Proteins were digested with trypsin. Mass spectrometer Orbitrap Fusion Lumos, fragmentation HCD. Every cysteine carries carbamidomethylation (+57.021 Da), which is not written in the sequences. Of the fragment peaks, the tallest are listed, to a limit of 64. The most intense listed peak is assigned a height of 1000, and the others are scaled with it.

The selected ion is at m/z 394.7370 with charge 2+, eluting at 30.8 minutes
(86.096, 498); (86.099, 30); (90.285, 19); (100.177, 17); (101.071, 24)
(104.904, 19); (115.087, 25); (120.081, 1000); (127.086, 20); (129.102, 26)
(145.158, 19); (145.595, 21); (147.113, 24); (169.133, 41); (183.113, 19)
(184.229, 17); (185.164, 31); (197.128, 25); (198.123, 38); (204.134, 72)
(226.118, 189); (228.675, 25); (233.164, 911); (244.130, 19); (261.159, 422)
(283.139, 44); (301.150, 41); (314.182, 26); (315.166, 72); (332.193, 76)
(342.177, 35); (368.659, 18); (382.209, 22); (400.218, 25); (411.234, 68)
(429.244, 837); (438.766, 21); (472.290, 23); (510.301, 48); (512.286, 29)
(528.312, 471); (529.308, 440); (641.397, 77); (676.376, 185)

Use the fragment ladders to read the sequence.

The precursor's neutral mass is 787.459 Da, given m/z 394.7370 and charge 2+.

The y series goes from the C-terminus, and its starting value is water plus a proton (19.018):
y1 147.113: +128.095 = K
y2 204.134: +57.021 = G
y3 332.193: +128.059 = Q
y4 429.244: +97.051 = P
y5 528.312: +99.068 = V
y6 641.397: +113.085 = L/I
MH+ minus the last y ion: 147.07 = F

FLVPQGK is the matched peptide, and its calculated mass is 787.459 Da. The masses do not tell L from I, so that choice is not read from the ladders.

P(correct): 99%
Fragment annotation:
| m/z | ion |
|---|---|
| 120.081 | imm F |
| 233.164 | a2 |
| 429.244 | y4 |
| 86.096 | imm L/I |
| 528.312 | y5 |
| 261.159 | b2 |
| 226.118 | int(PQ) |
| 641.397 | y6 |
| 332.193 | y3 |
| 315.166 | y3-NH3 |
| 204.134 | y2 |
| 411.234 | y4-H2O |
| 283.139 | int(PQG) |
| 169.133 | int(VP-CO) |
| 198.123 | int(PQ-CO) |
| 314.182 | y3-H2O |
| 129.102 | y1-H2O |
| 197.128 | int(VP) |
| 147.113 | y1 |
| 101.071 | imm Q |
| 382.209 | int(VPQG) |